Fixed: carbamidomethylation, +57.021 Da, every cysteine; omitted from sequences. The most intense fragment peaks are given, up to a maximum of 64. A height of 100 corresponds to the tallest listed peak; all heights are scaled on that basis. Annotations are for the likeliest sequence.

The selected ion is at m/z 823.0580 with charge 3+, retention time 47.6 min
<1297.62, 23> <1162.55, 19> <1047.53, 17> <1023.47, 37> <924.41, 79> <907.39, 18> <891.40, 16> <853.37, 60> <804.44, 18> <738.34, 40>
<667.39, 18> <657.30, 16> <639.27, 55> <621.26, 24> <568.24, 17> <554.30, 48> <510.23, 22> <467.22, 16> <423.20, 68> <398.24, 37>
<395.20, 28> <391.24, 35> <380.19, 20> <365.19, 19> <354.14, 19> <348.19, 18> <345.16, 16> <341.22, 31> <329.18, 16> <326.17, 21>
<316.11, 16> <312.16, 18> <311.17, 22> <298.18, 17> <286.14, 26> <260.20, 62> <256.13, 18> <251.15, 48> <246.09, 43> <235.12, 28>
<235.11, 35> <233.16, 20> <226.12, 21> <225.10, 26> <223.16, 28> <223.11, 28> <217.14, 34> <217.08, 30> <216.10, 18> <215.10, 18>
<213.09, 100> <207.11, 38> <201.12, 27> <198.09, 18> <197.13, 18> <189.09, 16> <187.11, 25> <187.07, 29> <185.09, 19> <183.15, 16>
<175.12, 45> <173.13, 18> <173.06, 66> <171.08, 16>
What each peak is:
b1	173.06
y2	260.20
b2	286.14
HSE internal	354.14
NHL internal	365.19
y3	391.24
a3	395.20
b3	423.20
LHSE internal	467.22
b4	510.23
y4	554.30
b5-18	621.26
b5	639.27
y5	667.39
b6	738.34
y6	804.44
b7	853.37
b8	924.41
b9	1023.47
y8	1047.53
y10	1297.62
Candidates:
#1 (+43.01)-ELHSEVDAVFSYENHLYMIK (0.90)
PTMs: carbamylation on the N-terminus; Molecular formula: C111H163N27O35S; Matched intensity: 41%; Bonds covered: 16 of 19

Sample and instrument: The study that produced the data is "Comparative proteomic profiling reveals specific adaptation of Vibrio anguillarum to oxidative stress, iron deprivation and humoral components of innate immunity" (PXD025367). The study examines how the fish pathogen Vibrio anguillarum adapts its proteome to conditions mimicking vibriosis: growth phase, oxidative stress, iron limitation and exposure to salmon serum (complement). Cell pellets and secretomes were profiled by label-free proteomics. Proteolysis was carried out with trypsin. Measured on Q Exactive (HCD).